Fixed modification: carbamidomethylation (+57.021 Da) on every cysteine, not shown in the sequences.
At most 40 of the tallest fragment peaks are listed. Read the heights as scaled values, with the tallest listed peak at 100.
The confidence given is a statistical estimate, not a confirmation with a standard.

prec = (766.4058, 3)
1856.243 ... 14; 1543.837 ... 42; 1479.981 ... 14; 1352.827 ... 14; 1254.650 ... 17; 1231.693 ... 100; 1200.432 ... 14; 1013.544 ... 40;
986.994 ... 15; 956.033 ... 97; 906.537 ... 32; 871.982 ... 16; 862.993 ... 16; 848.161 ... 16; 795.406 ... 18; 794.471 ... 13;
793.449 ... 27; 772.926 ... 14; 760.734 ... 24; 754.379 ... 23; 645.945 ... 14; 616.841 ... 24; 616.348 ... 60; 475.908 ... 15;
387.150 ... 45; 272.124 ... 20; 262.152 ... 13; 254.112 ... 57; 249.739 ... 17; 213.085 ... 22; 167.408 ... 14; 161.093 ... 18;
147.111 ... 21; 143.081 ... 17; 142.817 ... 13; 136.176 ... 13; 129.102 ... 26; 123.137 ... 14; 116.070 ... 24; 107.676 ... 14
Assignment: (+42.01)-TQDPAKAPNTPDILEIEFKK (prob. 90%)
Modified residues: acetylation on the N-terminus
Precursor error: +0.2 ppm
Matched intensity: 67%
Source protein: Argininosuccinate synthase (ASS1, P00966)
Location: 210-229
Species: Homo sapiens
Precursor neutral mass: 2296.196 Da
Order taken from the database: T1-Q2, P4-A5, K6-A7, P8-T10, P11-I13, E15-K19
Fragment annotation: 1231.693 is y10+ | 956.033 is y17++ | 616.348 is y10++ | 254.112 is b2-H2O+ | 387.150 is b3+ | 1543.837 is y13+ | 1013.544 is y18++ | 906.537 is y7+ | 793.449 is y6+ | 129.102 is y1-H2O+ | 760.734 is p-NH3+++ | 116.070 is a1+ | 754.379 is b7+ | 213.085 is int DP | 147.111 is y1+ | 272.124 is b2+ | 862.993 is y15-H2O++ | 871.982 is y15++

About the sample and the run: Sample from Homo sapiens. Digest: trypsin. Peptides were fragmented with HCD.